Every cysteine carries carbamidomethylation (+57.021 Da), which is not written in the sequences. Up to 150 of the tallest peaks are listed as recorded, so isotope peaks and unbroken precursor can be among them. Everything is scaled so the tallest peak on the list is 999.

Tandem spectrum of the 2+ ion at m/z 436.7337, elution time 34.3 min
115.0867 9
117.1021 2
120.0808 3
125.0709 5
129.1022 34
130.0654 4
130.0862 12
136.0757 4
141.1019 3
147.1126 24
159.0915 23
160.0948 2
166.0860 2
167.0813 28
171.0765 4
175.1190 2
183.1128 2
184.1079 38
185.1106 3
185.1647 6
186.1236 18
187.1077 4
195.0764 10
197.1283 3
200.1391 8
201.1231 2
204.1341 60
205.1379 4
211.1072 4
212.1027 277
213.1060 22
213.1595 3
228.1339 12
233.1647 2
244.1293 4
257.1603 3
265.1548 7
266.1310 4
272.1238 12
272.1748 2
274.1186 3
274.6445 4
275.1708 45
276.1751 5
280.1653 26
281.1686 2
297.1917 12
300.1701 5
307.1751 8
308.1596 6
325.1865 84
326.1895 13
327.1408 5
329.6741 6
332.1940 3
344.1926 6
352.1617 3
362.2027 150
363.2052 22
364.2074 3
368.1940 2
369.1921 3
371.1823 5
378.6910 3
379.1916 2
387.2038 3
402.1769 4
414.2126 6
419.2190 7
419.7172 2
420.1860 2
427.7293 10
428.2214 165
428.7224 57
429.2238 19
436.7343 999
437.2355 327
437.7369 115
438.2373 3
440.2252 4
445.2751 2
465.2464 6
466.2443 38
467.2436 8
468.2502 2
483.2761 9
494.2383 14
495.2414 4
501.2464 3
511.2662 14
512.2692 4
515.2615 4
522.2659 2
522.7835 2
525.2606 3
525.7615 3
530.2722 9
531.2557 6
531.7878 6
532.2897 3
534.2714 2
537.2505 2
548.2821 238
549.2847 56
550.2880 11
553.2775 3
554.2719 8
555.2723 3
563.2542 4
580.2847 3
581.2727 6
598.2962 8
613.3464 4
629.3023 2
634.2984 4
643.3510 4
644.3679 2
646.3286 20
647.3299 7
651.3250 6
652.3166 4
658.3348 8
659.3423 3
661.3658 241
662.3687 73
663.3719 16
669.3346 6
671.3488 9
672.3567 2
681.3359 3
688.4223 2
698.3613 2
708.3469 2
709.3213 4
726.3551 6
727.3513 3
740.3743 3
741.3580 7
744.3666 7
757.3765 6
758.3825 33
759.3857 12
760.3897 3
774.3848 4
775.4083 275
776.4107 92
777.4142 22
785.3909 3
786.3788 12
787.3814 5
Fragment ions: 147.1126 [y1 +K] | 204.1341 [y2 +G] | 275.1708 [y3 +A] | 362.2027 [y4 +S] | 548.2821 [y5 +W] | 274.6445 [y5(2+)] | 661.3658 [y6 +I] | 775.4083 [y7 +N] | 212.1027 [b2 +PN] | 325.1865 [b3 +I] | 511.2662 [b4 +W] | 598.2962 [b5 +S] | 669.3346 [b6 +A] | 726.3551 [b7 +G] | 129.1022 [y1-H2O] | 130.0862 [y1-NH3] | 186.1236 [y2-H2O] | 187.1077 [y2-NH3] | 257.1603 [y3-H2O] | 344.1926 [y4-H2O] | 530.2722 [y5-H2O] | 531.2557 [y5-NH3] | 266.1310 [y5-NH3(2+)] | 643.3510 [y6-H2O] | 758.3825 [y7-NH3] | 195.0764 [b2-NH3] | 307.1751 [b3-H2O] | 308.1596 [b3-NH3] | 494.2383 [b4-NH3] | 580.2847 [b5-H2O] | 581.2727 [b5-NH3] | 651.3250 [b6-H2O] | 708.3469 [b7-H2O] | 184.1079 [a2] | 297.1917 [a3] | 698.3613 [a7] | 427.7293 [prec-H2O(2+)] | 428.2214 [prec-NH3(2+)] | 436.7343 [prec(2+)] | 200.1391 [internal-NI-CO] | 228.1339 [internal-NI] | 272.1748 [internal-IW-CO] | 274.1186 [internal-WS] | 300.1701 [internal-IW] | 369.1921 [internal-IWS-H2O] | 387.2038 [internal-IWS] | 402.1769 [internal-WSAG] | 414.2126 [internal-NIW] | 501.2464 [internal-NIWS] | 159.0915 [imm. W] | 160.0948 [imm. W iso1] | 185.1106 [a2 iso1] | 205.1379 [y2 iso1] | 213.1060 [b2 iso1] | 276.1751 [y3 iso1] | 326.1895 [b3 iso1] | 363.2052 [y4 iso1] | 364.2074 [y4 iso2] | 428.7224 [prec-NH3(2+) iso1] | 429.2238 [prec-NH3(2+) iso2] | 437.2355 [prec(2+) iso1] | 437.7369 [prec(2+) iso2] | 438.2373 [prec(2+) iso3] | 495.2414 [b4-NH3 iso1] | 512.2692 [b4 iso1] | 549.2847 [y5 iso1] | 550.2880 [y5 iso2] | 662.3687 [y6 iso1] | 663.3719 [y6 iso2] | 759.3857 [y7-NH3 iso1] | 760.3897 [y7-NH3 iso2] | 776.4107 [y7 iso1] | 777.4142 [y7 iso2]
Top hit: PNIWSAGK (prob. 99%)
Modified residues: none; Calculated mass: 871.4552 Da; Precursor mass error: -2.7 ppm; Matched intensity: 90%; Bonds covered: 7 of 7; Species: Homo sapiens; Measured neutral mass: 871.453 Da

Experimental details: The sample analysed here came from Homo sapiens. These are HCD spectra.